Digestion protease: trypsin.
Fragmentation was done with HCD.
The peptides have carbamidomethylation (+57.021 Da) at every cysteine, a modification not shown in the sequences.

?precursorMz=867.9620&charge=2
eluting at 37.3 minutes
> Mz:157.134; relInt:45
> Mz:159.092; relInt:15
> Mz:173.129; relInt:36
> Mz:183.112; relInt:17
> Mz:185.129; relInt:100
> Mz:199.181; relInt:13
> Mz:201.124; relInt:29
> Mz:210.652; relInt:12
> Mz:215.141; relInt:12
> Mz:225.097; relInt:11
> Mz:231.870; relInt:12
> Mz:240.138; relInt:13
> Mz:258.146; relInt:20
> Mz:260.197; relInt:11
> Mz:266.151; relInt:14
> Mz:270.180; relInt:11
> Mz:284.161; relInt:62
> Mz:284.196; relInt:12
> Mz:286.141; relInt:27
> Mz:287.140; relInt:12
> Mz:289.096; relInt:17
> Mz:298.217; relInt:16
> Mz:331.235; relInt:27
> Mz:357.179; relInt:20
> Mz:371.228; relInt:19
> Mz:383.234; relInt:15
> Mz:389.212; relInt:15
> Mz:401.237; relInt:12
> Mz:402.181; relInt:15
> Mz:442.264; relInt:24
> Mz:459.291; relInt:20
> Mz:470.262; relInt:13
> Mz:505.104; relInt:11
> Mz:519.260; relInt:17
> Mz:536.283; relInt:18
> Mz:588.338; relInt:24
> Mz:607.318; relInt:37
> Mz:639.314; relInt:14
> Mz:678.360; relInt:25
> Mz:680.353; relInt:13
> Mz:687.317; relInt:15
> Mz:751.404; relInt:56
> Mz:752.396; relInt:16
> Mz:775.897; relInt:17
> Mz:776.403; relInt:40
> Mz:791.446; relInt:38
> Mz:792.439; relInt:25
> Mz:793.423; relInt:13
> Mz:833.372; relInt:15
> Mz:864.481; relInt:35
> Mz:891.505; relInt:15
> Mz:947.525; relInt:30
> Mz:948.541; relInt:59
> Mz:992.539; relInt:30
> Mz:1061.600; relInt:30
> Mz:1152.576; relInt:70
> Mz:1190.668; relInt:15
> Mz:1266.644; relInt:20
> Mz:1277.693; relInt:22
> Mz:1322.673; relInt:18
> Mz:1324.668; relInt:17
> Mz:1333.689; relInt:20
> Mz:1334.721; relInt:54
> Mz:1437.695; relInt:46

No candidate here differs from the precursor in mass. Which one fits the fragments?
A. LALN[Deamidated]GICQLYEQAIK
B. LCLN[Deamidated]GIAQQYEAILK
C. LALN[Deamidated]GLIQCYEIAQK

(A)

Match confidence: 0.99
Ions assigned: 185.129 is b_2; 1152.576 is y_9; 751.404 is y_6; 1437.695 is y_12; 157.134 is a_2; 864.481 is y_7; 992.539 is y_8; 331.235 is y_3; 286.141 is int. LN[Deamidated]G; 588.338 is y_5; 442.264 is y_4-NH3; 357.179 is int. ALN[Deamidated]G; 459.291 is y_4; 1322.673 is y_11; 775.897 is y_13^2; 298.217 is b_3; 402.181 is int. ICQ; 470.262 is b_5; 260.197 is y_2